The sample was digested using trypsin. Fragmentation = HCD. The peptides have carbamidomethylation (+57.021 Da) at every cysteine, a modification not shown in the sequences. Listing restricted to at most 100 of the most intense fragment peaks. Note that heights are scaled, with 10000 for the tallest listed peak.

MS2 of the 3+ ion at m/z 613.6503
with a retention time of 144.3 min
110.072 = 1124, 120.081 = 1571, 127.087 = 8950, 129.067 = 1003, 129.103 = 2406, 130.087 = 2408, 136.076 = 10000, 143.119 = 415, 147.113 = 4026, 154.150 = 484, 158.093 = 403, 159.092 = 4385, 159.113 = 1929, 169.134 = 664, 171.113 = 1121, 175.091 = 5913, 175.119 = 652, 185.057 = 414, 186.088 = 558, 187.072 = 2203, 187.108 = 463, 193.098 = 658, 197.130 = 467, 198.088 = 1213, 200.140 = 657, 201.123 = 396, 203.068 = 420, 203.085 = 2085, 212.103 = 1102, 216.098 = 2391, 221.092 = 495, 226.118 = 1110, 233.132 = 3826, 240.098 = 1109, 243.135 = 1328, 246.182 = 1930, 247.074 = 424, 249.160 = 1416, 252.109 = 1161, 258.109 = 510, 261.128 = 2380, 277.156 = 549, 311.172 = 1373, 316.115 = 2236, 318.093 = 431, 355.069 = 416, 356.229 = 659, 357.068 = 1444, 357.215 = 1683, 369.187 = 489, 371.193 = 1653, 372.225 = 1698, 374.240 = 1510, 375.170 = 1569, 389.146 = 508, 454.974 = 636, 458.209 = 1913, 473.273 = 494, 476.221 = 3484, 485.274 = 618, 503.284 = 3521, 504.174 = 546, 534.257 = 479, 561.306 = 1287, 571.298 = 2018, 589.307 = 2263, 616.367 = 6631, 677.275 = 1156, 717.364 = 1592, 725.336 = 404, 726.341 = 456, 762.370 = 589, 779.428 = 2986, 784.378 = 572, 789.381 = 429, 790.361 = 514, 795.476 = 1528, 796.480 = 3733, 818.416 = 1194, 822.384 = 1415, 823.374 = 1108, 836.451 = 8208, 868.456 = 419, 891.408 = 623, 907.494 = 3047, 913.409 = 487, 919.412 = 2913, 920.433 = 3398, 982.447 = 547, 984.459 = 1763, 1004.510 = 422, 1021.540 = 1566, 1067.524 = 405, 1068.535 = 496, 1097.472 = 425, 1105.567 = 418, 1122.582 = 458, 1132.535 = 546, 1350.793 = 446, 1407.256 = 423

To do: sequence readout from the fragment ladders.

The uncharged mass of the precursor at m/z 613.6503 (3+) is 1837.929 Da.

The y ladder begins at 19.018 (water plus a proton) and is read from the C-terminus:
y1 147.113: +128.095 = K
y2 246.182: +99.069 = V
y3 374.240: +128.058 = Q
y4 503.284: +129.044 = E
y5 616.367: +113.083 = L/I
y6 779.428: +163.061 = Y
y7 836.451: +57.023 = G
y8 907.494: +71.043 = A
y9 1021.540: +114.046 = N
y10 1122.582: +101.042 = T
Mass difference, last y ion to MH+: 716.35 = a gap, not read here

b series | from N-terminus | start H+ (1.007):
b2 261.128: +260.121 = perhaps L/I + M(+15.99), or P + Y (order unknown)
b3 375.170: +114.042 = N
b4 476.221: +101.051 = T
b5 589.307: +113.086 = L/I
b6 717.364: +128.057 = Q
b7 818.416: +101.052 = T

That gives [260.121 Da]NTLQTNAGYLEQVK; these steps do not settle the rest. Any L could be I.

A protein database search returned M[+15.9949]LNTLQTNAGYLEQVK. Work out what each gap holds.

260.121 = M[+15.9949]L (calculated 260.119)
The peptide's calculated mass is 1837.924 Da.

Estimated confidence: firm, 99%
What each peak is:
* 129.067 = internal AG
* 129.103 = y1-H2O
* 130.087 = y1-NH3
* 136.076 = imm. Y
* 147.113 = y1
* 158.093 = internal NA-CO
* 186.088 = internal NA
* 193.098 = internal GY-CO
* 197.130 = b2-CH4SO
* 198.088 = internal NT-H2O
* 216.098 = internal NT
* 221.092 = internal GY
* 233.132 = a2
* 240.098 = internal EQ-H2O
* 243.135 = y4-H2O++
* 246.182 = y2
* 249.160 = internal YL-CO
* 258.109 = internal EQ
* 261.128 = b2
* 277.156 = internal YL
* 311.172 = b3-CH4SO
* 356.229 = y3-H2O
* 357.215 = y3-NH3
* 371.193 = internal LEQ
* 374.240 = y3
* 375.170 = b3
* 458.209 = b4-H2O
* 476.221 = b4
* 485.274 = y4-H2O
* 503.284 = y4
* 534.257 = internal YLEQ
* 561.306 = a5
* 571.298 = b5-H2O
* 589.307 = b5
* 616.367 = y5
* 717.364 = b6
* 779.428 = y6
* 818.416 = b7
* 836.451 = y7
* 868.456 = b8-CH4SO
* 907.494 = y8
* 1004.510 = y9-NH3
* 1021.540 = y9
* 1105.567 = y10-NH3
* 1122.582 = y10